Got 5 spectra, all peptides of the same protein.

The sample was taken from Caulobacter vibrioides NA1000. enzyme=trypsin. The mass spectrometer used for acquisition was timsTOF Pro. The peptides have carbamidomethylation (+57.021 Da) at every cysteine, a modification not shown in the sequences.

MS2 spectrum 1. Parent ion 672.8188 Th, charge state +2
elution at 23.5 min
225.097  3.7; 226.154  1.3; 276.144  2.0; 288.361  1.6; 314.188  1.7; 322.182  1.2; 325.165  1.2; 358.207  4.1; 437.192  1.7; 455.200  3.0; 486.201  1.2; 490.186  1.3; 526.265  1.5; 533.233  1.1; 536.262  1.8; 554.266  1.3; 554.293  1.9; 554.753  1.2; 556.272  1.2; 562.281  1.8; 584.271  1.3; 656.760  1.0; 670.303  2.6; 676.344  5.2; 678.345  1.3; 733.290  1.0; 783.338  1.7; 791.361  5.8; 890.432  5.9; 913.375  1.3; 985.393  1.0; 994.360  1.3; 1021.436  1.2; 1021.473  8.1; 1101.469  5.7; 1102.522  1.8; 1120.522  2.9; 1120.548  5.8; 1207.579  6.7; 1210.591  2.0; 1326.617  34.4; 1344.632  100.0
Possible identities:
1. HSVMVDNFGNPK | 99%
Fragment matches:
225.097 → b2
226.154 → y2-H2O
358.207 → y3
437.192 → b4-H2O
455.200 → b4
536.262 → b5-H2O
554.266 → b5
676.344 → y6
783.338 → b7
791.361 → y7
890.432 → y8
913.375 → b8-NH3
1021.473 → y9
1101.469 → b10
1102.522 → y10-H2O
1120.548 → y10
1207.579 → y11
1344.632 → precursor

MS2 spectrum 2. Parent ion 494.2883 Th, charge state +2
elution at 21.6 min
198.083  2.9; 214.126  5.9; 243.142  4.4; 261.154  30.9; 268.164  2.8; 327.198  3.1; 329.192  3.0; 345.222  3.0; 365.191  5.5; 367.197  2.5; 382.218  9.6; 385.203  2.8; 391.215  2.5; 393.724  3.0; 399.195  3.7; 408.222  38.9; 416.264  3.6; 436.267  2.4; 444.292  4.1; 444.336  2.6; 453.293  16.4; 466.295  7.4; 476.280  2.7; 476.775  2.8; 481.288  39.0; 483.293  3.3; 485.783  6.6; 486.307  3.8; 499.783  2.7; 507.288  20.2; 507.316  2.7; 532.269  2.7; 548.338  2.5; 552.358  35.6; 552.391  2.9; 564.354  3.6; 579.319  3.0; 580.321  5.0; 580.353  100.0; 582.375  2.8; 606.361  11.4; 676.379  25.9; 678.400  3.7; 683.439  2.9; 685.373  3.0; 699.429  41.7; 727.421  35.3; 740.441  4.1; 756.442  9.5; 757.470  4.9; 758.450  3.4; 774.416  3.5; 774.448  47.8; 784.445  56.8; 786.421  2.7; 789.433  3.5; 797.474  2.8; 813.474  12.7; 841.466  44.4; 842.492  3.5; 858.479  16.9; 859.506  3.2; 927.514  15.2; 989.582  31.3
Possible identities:
1. GRPAVVFGGK | 99%
Fragment matches:
214.126 → b2
243.142 → y3-H2O
261.154 → y3
268.164 → int(PAV)
365.191 → b4-NH3
382.218 → b4
408.222 → y4
453.293 → a5
481.288 → b5
507.288 → y5
552.358 → a6
580.353 → b6
606.361 → y6
699.429 → a7
727.421 → b7
756.442 → a8
774.448 → y8
784.445 → b8
813.474 → a9
841.466 → b9

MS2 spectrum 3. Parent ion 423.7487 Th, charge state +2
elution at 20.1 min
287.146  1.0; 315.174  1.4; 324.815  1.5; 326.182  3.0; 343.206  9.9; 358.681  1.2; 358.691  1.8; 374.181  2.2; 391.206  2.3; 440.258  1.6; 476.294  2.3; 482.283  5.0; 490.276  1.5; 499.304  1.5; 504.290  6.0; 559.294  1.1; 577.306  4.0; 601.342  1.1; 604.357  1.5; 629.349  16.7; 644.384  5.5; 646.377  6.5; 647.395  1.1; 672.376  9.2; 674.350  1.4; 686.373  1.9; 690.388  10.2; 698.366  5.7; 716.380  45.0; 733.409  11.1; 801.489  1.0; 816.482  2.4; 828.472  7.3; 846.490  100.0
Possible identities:
1. ISFRPAR | 99%
Fragment matches:
315.174 → y5-NH3++
326.182 → y3-NH3
343.206 → y3
358.691 → y6-NH3++
391.206 → int(SFR)
476.294 → a4
482.283 → y4-NH3
499.304 → y4
504.290 → b4
601.342 → b5
629.349 → y5-NH3
644.384 → a6
646.377 → y5
672.376 → b6
716.380 → y6-NH3
733.409 → y6
846.490 → precursor

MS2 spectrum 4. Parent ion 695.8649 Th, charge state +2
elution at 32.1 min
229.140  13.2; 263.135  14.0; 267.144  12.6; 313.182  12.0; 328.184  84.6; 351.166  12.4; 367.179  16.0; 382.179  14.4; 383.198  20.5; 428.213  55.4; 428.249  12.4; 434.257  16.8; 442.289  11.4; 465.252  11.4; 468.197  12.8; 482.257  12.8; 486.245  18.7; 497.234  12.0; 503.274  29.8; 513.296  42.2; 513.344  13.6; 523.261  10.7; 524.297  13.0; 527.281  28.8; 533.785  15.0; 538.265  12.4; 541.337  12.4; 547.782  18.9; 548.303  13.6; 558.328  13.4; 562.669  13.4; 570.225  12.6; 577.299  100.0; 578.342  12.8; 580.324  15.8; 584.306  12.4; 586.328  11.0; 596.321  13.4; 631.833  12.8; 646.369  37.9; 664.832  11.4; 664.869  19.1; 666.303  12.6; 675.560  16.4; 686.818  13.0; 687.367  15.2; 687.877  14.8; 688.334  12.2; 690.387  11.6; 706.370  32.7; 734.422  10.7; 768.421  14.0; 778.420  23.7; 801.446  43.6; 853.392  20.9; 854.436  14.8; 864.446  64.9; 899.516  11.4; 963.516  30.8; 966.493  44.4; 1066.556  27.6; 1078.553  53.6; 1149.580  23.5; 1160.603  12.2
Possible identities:
1. AGLADVSSLPVSM(ox)K | 99%
Fragment matches:
313.182 → b4
428.213 → b5
482.257 → y9++
527.281 → b6
577.299 → y5
631.833 → y12++
690.387 → y6
864.446 → y8
899.516 → y9-CH4SO
963.516 → y9
1078.553 → y10
1149.580 → y11

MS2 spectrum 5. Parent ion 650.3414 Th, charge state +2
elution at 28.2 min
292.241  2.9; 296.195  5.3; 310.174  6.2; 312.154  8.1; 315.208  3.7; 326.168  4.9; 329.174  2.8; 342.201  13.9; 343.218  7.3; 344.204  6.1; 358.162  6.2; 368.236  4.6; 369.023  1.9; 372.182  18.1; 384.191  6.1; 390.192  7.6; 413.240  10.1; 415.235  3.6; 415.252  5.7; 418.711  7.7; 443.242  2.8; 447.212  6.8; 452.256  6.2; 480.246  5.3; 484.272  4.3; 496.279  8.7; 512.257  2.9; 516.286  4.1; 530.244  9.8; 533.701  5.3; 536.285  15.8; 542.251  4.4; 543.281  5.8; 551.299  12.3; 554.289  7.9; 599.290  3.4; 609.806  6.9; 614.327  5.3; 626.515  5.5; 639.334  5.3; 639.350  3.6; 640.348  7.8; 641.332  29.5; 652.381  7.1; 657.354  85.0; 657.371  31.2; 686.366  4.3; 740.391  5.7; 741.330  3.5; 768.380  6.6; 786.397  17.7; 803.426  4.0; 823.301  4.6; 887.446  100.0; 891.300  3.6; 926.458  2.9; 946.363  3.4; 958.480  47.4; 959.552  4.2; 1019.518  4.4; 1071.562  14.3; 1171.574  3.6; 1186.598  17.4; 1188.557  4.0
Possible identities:
1. IDLATQ(deam)PIGQDK | 99%
Fragment matches:
342.201 → b3
372.182 → y3-H2O
390.192 → y3
413.240 → b4
447.212 → y4
496.279 → b5-H2O
536.285 → y10++
543.281 → y5-NH3
639.350 → y6-H2O
641.332 → precursor-H2O++
657.354 → y6
740.391 → b7
768.380 → y7-H2O
786.397 → y7
887.446 → y8
958.480 → y9
1071.562 → y10
1186.598 → y11

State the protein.
Aconitate hydratase (acnA, A0A0H3CE29).

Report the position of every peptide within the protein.
AGLADVSSLPVSMK (31-44), ISFRPAR (81-87), HSVMVDNFGNPK (131-142), IDLATQPIGQDK (567-578), GRPAVVFGGK (763-772).

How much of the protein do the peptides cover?
They cover 55 of 895 residues (6%).